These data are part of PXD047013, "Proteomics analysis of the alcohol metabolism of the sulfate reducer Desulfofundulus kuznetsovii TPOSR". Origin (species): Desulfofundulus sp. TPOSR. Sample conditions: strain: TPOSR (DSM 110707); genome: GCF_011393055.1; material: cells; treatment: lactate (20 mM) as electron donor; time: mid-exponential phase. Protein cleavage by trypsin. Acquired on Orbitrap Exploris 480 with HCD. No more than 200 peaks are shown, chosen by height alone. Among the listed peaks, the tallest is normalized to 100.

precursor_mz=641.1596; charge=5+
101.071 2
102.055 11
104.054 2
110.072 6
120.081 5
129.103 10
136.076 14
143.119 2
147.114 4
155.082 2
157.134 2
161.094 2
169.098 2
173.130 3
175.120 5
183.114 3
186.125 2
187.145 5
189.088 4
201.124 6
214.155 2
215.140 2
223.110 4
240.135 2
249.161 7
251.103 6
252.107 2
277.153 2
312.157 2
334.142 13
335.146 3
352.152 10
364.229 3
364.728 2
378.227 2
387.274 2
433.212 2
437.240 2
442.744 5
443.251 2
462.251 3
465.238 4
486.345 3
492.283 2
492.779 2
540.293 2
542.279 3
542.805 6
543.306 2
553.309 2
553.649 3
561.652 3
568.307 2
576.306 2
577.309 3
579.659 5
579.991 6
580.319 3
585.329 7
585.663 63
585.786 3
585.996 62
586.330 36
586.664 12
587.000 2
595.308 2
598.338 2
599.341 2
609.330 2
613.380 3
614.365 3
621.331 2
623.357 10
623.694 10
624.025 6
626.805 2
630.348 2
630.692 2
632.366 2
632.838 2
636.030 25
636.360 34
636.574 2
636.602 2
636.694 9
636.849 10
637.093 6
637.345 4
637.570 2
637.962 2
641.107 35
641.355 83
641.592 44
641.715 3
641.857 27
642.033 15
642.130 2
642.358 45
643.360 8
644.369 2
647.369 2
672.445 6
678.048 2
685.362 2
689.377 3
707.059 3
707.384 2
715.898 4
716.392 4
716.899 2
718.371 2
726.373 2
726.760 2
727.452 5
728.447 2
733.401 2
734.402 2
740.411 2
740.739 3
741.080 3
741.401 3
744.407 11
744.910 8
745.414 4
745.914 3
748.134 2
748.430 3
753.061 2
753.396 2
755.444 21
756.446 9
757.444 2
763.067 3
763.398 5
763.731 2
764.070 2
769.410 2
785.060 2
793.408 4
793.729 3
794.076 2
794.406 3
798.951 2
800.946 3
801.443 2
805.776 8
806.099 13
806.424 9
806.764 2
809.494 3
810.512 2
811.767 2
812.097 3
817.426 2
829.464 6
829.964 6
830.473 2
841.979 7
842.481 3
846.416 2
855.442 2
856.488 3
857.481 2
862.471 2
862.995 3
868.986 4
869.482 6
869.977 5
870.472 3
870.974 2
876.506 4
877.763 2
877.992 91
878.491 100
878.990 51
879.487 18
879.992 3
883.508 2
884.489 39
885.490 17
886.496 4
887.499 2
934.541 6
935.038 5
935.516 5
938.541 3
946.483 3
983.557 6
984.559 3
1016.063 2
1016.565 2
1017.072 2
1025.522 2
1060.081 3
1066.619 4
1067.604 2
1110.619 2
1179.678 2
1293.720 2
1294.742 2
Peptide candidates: {"VRLTN(deam)GIEVTSYIPGIGHNLQEHSVVLVR": "95%"}
PTMs: deamidation on N5
Mass error: +9.7 ppm
Share of listed intensity explained: 59%
Cleavages seen: 21 of 28
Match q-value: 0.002
Observed mass: 3200.762 Da
Peak annotations: 175.12 is y1 | 387.27 is y3 | 486.35 is y4 | 672.45 is y6 | 809.49 is y7 | 938.54 is y8 | 1066.62 is y9 | 1179.68 is y10 | 1293.72 is y11 | 647.37 is y11++ | 715.90 is y12++ | 744.41 is y13++ | 800.95 is y14++ | 829.46 is y15++ | 553.31 is y15+++ | 877.99 is y16++ | 585.66 is y16+++ | 934.54 is y17++ | 623.36 is y17+++ | 1016.06 is y18++ | 740.41 is y20+++ | 585.33 is b5 | 755.44 is b7 | 378.23 is b7++ | 884.49 is b8 | 442.74 is b8++ | 983.56 is b9 | 492.28 is b9++ | 542.81 is b10++ | 707.38 is y12-NH3++ | 868.99 is y16-H2O++ | 869.48 is y16-NH3++ | 120.08 is b2-NH3++ | 568.31 is b5-NH3 | 577.31 is b11-H2O++ | 946.48 is b18-NH3++ | 1060.08 is b20-NH3++ | 727.45 is a7 | 856.49 is a8 | 155.08 is int. PG | 161.09 is int. TS-CO | 173.13 is int. VT-CO | 183.11 is int. VT-H2O | 187.15 is int. LT-CO | 189.09 is int. TS | 201.12 is int. VT | 215.14 is int. LT | 223.11 is int. SY-CO | 249.16 is int. YI-CO | 251.10 is int. SY | 277.15 is int. YI | 334.14 is int. TSY-H2O | 352.15 is int. TSY | 443.25 is int. IEVT | 462.25 is int. PGIGH | 465.24 is int. TSYI | 101.07 is immonium Q | 102.06 is immonium E | 110.07 is immonium H | 136.08 is immonium Y | 252.11 is int. SY 13C | 335.15 is int. TSY-H2O 13C | 543.31 is b10++ 13C | 553.65 is y15+++ 13C | 586.00 is y16+++ 13C | 586.33 is y16+++ 13C2 | 586.66 is y16+++ 13C3 | 623.69 is y17+++ 13C | 624.03 is y17+++ 13C2 | 740.74 is y20+++ 13C | 744.91 is y13++ 13C | 745.41 is y13++ 13C2 | 745.91 is y13++ 13C3 | 756.45 is b7 13C | 757.44 is b7 13C2 | 801.44 is y14++ 13C | 829.96 is y15++ 13C | 830.47 is y15++ 13C2 | 869.98 is y16-NH3++ 13C | 870.47 is y16-NH3++ 13C2 | 870.97 is y16-NH3++ 13C3 | 878.49 is y16++ 13C | 878.99 is y16++ 13C2 | 879.49 is y16++ 13C3 | 885.49 is b8 13C | 886.50 is b8 13C2 | 887.50 is b8 13C3 | 935.04 is y17++ 13C | 984.56 is b9 13C | 1016.57 is y18++ 13C | 1017.07 is y18++ 13C2